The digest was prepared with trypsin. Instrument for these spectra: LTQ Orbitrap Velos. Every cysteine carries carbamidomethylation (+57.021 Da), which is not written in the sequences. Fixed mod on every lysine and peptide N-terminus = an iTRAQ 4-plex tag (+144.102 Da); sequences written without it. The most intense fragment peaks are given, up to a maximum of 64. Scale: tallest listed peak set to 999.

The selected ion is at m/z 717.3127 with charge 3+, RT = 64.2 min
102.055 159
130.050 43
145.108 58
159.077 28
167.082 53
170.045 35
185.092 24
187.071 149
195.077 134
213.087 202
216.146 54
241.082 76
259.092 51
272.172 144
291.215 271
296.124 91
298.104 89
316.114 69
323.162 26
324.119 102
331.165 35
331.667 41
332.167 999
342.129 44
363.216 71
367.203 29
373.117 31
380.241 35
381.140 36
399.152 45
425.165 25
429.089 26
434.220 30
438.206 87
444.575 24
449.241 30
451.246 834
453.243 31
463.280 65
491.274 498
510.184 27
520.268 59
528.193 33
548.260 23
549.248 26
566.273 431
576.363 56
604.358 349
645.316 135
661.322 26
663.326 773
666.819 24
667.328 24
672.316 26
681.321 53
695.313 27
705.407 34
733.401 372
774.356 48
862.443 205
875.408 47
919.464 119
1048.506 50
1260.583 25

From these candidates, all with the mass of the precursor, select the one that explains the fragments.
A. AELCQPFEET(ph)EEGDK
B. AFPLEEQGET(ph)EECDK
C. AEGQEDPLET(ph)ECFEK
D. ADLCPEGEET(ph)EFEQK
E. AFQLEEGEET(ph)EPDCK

Pick E, AFQLEEGEET(ph)EPDCK. Matches among the b and y ions: 2 for A, 5 for B, 2 for C, 2 for D and 13 for E.

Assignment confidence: secure
Labelled peaks:
291.215	y1
451.246	y2
566.273	y3
663.326	y4
332.167	y4++
216.146	b1
363.216	b2
491.274	b3
604.358	b4
733.401	b5
862.443	b6
919.464	b7
1048.506	b8
434.220	y2-NH3
548.260	y3-H2O
549.248	y3-NH3
645.316	y4-H2O
323.162	y4-H2O++
774.356	y5-H2O
875.408	y6-H3PO4
438.206	y6-H3PO4++
1260.583	b10-H3PO4
463.280	a3
576.363	a4
705.407	a5
159.077	int. EG-CO
185.092	int. PD-CO
187.071	int. EG
213.087	int. PD
241.082	int. EE-H2O
259.092	int. EE
298.104	int. EEG-H2O
316.114	int. EEG
324.119	int. EPD-H2O
342.129	int. EPD
373.117	int. PDC
102.055	imm(E)
145.108	whole tag